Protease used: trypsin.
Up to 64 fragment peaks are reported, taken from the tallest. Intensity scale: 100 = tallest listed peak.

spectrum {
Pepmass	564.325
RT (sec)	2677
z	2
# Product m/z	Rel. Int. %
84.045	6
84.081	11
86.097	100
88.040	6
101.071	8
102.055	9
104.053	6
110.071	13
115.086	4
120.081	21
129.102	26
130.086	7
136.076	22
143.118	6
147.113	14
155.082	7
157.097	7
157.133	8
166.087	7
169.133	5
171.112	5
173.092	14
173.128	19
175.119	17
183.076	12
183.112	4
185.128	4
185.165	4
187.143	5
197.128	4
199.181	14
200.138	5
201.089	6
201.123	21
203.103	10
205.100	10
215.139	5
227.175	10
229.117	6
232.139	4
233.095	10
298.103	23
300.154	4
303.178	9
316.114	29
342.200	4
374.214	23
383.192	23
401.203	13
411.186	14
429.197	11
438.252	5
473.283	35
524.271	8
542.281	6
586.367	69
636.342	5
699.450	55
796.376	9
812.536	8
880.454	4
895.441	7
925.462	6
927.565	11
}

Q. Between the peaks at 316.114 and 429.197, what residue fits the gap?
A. A gap of 113.083 fits leucine or isoleucine (L/I), residue mass 113.084.

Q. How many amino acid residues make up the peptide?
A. Residue count: 11.

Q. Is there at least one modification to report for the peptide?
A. No, none.

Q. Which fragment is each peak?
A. {"y1 +R": 175.119, "y2 +G": 232.139, "y3 +A": 303.178, "y4 +A": 374.214, "y5 +V": 473.283, "y6 +I": 586.367, "y7 +I": 699.450, "y8 +I": 812.536, "y9 +D": 927.565, "b2 +EA": 201.089, "b3 +D": 316.114, "b4 +I": 429.197, "b5 +I": 542.281, "b2-H2O": 183.076, "b3-H2O": 298.103, "b4-H2O": 411.186, "b5-H2O": 524.271, "a1": 102.055, "a2": 173.092, "a4": 401.203, "VA-CO internal": 143.118, "VA internal": 171.112, "II-CO internal": 199.181, "DI-CO internal": 201.123, "II internal": 227.175, "DI internal": 229.117, "ADI internal": 300.154, "DII internal": 342.200, "immonium E-H2O": 84.045, "immonium L/I": 86.097, "immonium D": 88.040}

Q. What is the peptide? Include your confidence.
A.
1. EADIIIVAAGR, probability 0.99

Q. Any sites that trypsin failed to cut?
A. No, none.

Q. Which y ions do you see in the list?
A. y1, y2, y3, y4, y5, y6, y7, y8 and y9.